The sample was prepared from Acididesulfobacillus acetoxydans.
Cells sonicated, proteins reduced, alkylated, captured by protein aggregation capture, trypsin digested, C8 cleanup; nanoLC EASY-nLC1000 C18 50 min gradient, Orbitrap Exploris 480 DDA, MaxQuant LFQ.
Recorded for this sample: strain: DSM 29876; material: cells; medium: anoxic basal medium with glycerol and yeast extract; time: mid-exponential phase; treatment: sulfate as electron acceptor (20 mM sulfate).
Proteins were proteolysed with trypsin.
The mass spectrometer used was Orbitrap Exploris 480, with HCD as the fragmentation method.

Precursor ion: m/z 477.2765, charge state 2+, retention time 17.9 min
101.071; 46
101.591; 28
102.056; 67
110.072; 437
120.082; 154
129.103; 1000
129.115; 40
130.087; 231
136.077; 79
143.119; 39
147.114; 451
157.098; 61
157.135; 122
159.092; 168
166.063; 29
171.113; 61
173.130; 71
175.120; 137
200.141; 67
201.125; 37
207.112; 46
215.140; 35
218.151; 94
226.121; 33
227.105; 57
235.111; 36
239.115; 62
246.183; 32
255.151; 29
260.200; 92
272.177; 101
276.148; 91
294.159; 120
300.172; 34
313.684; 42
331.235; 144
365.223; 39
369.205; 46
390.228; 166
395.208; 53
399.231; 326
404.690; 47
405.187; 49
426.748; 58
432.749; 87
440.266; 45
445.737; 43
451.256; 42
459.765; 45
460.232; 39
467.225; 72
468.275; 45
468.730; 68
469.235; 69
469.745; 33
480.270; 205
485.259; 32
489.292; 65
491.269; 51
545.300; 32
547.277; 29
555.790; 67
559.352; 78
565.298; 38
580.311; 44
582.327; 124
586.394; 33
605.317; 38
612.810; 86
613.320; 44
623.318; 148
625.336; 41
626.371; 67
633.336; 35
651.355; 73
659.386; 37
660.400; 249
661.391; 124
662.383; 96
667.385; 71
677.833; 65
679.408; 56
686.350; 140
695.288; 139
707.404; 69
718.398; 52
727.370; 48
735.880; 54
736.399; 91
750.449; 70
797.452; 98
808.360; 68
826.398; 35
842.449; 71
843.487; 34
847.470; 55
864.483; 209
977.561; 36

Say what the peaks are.
147.114 [y1 +K], 218.151 [y2 +A], 331.235 [y3 +L], 559.352 [y5 +LD], 660.400 [y6 +T], 797.452 [y7 +H], 399.231 [y7++], 157.098 [b2 +GV], 294.159 [b3 +H], 395.208 [b4 +T], 623.318 [b6 +LD], 736.399 [b7 +L], 130.087 [y1-NH3], 200.141 [y2-H2O], 201.125 [y2-NH3], 390.228 [y7-H2O++], 276.148 [b3-H2O], 718.398 [b7-H2O], 129.103 [a2], 468.275 [parent-H2O++], 215.140 [int(TL)], 239.115 [int(HT)], 467.225 [int(HTLD)], 110.072 [H immonium]

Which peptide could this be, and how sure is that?
GVHTLDLAK, 99%

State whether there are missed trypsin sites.
No.

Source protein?
Probable glycine dehydrogenase (decarboxylating) subunit 2 (gcvPB, A0A8S0X104), residues 394 to 402.

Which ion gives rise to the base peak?
Peak m/z 129.103 -> a2: the first 2 residues (GV), charge 1+, minus CO.

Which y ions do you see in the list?
y1, y2, y3, y5, y6 and y7.